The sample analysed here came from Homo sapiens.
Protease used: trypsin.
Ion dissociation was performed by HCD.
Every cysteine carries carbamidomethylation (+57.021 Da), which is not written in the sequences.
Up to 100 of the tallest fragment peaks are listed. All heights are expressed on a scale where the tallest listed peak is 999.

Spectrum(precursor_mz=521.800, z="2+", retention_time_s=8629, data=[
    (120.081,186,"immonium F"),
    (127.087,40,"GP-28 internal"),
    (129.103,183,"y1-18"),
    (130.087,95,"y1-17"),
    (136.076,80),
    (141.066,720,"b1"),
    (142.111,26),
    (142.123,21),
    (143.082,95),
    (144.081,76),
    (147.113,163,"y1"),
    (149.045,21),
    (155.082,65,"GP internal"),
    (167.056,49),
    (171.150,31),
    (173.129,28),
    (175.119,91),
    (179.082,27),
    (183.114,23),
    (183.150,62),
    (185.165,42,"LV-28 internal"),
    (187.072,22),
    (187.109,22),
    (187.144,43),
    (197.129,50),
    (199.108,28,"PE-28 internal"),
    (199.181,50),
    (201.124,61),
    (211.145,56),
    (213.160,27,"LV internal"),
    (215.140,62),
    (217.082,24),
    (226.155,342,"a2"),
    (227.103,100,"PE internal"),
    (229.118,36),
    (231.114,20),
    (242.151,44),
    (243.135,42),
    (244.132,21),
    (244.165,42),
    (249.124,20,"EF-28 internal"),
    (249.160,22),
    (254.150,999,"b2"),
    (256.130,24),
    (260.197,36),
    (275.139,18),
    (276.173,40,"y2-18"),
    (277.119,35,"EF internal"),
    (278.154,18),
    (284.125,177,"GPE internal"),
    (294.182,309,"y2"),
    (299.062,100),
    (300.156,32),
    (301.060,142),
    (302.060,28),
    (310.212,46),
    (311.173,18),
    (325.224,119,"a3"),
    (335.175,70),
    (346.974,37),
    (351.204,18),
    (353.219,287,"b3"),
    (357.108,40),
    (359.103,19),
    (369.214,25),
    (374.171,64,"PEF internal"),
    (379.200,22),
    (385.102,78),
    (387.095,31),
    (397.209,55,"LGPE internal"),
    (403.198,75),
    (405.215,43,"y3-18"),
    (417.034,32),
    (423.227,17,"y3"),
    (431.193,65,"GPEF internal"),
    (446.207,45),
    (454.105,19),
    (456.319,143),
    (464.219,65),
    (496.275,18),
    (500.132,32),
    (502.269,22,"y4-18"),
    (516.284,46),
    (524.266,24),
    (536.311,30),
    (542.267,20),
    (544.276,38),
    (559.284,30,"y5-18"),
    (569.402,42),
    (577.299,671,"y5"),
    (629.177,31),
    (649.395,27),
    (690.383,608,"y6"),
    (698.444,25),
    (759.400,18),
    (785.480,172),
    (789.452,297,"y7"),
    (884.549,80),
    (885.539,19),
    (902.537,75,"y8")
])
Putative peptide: [+43.0058]-PLVLGPEFK (confidence 99%)
Chemical formula: C50H79N11O13
Bonds covered: 7 of 8
Protein: N-acetylgalactosaminyltransferase 7 (GALNT7, Q86SF2)
Observed mass: 1041.585 Da